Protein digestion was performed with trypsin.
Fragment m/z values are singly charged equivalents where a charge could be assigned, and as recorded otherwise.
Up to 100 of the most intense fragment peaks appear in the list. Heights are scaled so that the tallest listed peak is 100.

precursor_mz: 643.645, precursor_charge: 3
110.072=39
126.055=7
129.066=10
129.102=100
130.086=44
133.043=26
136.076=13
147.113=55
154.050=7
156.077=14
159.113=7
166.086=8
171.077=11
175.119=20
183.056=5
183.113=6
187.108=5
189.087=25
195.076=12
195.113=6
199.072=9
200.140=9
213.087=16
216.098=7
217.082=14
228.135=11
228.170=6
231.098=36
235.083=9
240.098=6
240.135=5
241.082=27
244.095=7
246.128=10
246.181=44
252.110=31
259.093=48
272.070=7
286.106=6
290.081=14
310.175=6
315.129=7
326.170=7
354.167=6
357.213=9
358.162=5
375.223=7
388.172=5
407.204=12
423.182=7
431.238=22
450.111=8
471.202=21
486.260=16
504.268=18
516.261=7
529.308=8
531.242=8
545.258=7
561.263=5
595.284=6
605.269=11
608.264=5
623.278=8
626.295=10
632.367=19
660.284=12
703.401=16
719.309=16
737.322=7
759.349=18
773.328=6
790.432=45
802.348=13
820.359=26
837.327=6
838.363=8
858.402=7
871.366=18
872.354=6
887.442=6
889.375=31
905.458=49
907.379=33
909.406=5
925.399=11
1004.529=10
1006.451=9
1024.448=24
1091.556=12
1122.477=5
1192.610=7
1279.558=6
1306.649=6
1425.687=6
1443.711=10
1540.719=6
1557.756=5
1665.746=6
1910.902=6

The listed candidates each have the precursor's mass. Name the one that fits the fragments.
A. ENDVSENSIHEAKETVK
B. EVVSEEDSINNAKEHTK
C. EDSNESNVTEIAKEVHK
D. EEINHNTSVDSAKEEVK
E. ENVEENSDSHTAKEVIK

Candidate D: EEINHNTSVDSAKEEVK. The number of matched b and y ions is 3 for A, 1 for B, 1 for C, 19 for D and 2 for E.

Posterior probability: 0.99
Assignments: 147.113 [y1] | 246.181 [y2] | 375.223 [y3] | 504.268 [y4] | 632.367 [y5] | 703.401 [y6] | 790.432 [y7] | 905.458 [y8] | 1004.529 [y9] | 1091.556 [y10] | 1192.610 [y11] | 1306.649 [y12] | 1443.711 [y13] | 1557.756 [y14] | 259.093 [b2] | 623.278 [b5] | 737.322 [b6] | 838.363 [b7] | 925.399 [b8] | 129.102 [y1-H2O] | 130.086 [y1-NH3] | 228.170 [y2-H2O] | 357.213 [y3-H2O] | 486.260 [y4-H2O] | 887.442 [y8-H2O] | 1540.719 [y14-NH3] | 241.082 [b2-H2O] | 354.167 [b3-H2O] | 605.269 [b5-H2O] | 719.309 [b6-H2O] | 820.359 [b7-H2O] | 907.379 [b8-H2O] | 1006.451 [b9-H2O] | 1122.477 [b10-NH3] | 1279.558 [b12-H2O] | 1665.746 [b15-H2O] | 231.098 [a2] | 595.284 [a5] | 159.113 [SV-CO internal] | 171.077 [TS-H2O internal] | 187.108 [SV internal] | 189.087 [TS internal] | 200.140 [AK internal] | 216.098 [NT internal] | 228.135 [IN internal] | 252.110 [NH internal] | 358.162 [EEV internal] | 110.072 [H immonium]